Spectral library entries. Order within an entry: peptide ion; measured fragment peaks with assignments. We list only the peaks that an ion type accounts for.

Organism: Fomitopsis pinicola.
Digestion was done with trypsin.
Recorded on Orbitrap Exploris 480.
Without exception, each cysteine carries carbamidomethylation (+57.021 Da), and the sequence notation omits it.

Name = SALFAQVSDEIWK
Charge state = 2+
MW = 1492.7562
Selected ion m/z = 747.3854
MZ	abundance	annotation
120.081	100	immonium F
147.112	25	y1
129.103	20	y1-H2O
272.162	18	b3
1075.548	17	y9
876.438	16	y7
159.077	14	b2
333.193	12	y2
1222.609	12	y10
777.378	12	y6
159.092	12	immonium W
1004.504	11	y8
130.086	10	y1-NH3
131.082	9	a2
$$$$
Chance of being right: 99%

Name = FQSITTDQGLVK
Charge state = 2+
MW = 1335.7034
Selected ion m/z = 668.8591
MZ	abundance	annotation
120.081	100	immonium F
1061.586	48	y10
276.134	33	b2
861.471	21	y8
147.113	15	y1
259.108	15	b2-NH3
201.124	12	internal-SI
345.158	10	b3-H2O
760.410	10	y7
363.168	10	b3
129.103	9	y1-H2O
974.562	7	y9
522.284	7	y10-H2O^2+
416.289	7	y4
173.129	7	internal-SI-CO
544.352	6	y5
$$$$
Chance of being right: 99%

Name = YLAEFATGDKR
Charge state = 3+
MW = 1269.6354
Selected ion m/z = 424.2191
MZ	abundance	annotation
136.076	100	immonium Y
120.081	41	immonium F
303.215	29	y2
249.160	27	a2
201.088	23	internal-AE
647.351	19	y6
794.420	19	y7
576.312	17	y5
173.092	16	internal-AT
175.119	13	y1
453.234	8	y8-H2O^2+
185.128	8	internal-LA
497.754	7	y9^2+
277.155	7	b2
397.715	6	y7^2+
324.179	6	y6^2+
$$$$
Chance of being right: 99%